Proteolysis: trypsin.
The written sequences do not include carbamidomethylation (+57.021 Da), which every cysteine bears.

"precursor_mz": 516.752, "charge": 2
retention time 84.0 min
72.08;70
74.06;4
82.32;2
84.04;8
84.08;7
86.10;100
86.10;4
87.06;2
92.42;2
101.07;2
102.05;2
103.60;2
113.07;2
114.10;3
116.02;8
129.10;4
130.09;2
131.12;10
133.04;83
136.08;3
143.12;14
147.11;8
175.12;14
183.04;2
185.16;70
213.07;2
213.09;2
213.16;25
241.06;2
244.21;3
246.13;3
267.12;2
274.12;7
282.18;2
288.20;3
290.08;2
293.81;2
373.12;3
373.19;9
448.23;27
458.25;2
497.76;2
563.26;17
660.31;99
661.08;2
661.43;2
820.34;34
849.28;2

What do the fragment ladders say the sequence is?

With m/z 516.752 and charge 2+, the precursor has a neutral mass of 1031.489 Da.

y ions read from the C-terminal end; the starting point is water plus a proton (19.018):
y1 175.12: +156.10 = R
y2 288.20: +113.08 = L/I
y3 448.23: +160.03 = C(+57.02)
y4 563.26: +115.03 = D
y5 660.31: +97.05 = P
y6 820.34: +160.03 = C(+57.02)
Between the last y ion and the whole peptide (MH+): 212.16 = tentatively L/I + V, order unknown

b ions in order from the N-terminus, measured from a proton (1.007):
b2 213.16: +212.15 = tentatively L/I + V, order unknown
b3 373.19: +160.03 = C(+57.02)

Together the steps give [212.15 Da]CPDCLR, with each open stretch written as its mass. Each L may be isoleucine.

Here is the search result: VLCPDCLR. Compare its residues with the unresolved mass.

VL accounts for the 212.15 gap (calc. 212.152).
Calculated mass 1031.489 Da; observed 1031.489 Da.

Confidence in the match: confident
Assignments:
72.08,Imm-V
86.10,Imm-L/I
133.04,Imm-C(cam)
175.12,y1
185.16,a2
213.09,internal PD
213.16,b2
246.13,internal LC-CO
274.12,internal LC
288.20,y2
373.12,internal CPD
373.19,b3
448.23,y3
563.26,y4
660.31,y5
820.34,y6